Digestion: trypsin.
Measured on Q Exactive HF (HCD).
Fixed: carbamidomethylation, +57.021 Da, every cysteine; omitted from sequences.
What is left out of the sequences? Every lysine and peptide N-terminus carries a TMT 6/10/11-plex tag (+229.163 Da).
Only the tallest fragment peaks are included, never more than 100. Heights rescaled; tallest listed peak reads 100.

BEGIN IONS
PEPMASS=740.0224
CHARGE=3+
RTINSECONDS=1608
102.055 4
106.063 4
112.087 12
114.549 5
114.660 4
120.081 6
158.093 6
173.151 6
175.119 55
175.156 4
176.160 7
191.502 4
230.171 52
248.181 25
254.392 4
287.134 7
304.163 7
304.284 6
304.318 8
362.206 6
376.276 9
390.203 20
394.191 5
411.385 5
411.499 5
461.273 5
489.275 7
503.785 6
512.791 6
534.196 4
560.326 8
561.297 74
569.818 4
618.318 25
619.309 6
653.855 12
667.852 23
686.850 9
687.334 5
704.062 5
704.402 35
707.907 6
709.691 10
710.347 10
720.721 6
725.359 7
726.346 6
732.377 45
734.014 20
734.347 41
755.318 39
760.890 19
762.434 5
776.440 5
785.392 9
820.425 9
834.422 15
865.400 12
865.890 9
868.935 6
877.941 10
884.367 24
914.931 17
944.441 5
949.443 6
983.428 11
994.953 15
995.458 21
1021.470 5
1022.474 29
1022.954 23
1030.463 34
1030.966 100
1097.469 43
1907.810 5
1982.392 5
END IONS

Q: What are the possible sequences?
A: {"CVCKDNVEGFSCER": "99%"}

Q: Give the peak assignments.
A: y1 +R 175.119, y2 +E 304.163, y6 755.318, y7 +E 884.367, y8 +V 983.428, y9 +N 1097.469, y11^2+ +KD 785.392, y12^2+ +C 865.400, y13^2+ +V 914.931, b1 +C 390.203, b2 +V 489.275, b4^2+ +CK 503.785, b5^2+ +D 561.297, b6^2+ +N 618.318, b7^2+ +V 667.852, b8^2+ +E 732.377, b9^2+ +G 760.890, b10^2+ +F 834.422, b11^2+ +S 877.941, b13^2+ +CE 1022.474, y1-NH3 158.093, y2-NH3 287.134, y4-NH3 534.196, b11-H2O^2+ 868.935, b12-NH3^2+ 949.443, a1 362.206, a2 461.273, prec-H2O^3+ 734.014, prec-NH3^3+ 734.347, Imm-E 102.055, Imm-R-NH3 112.087, Imm-F 120.081, whole tag 230.171

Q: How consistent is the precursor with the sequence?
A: Error +3.2 ppm vs. calculated m/z 740.0200.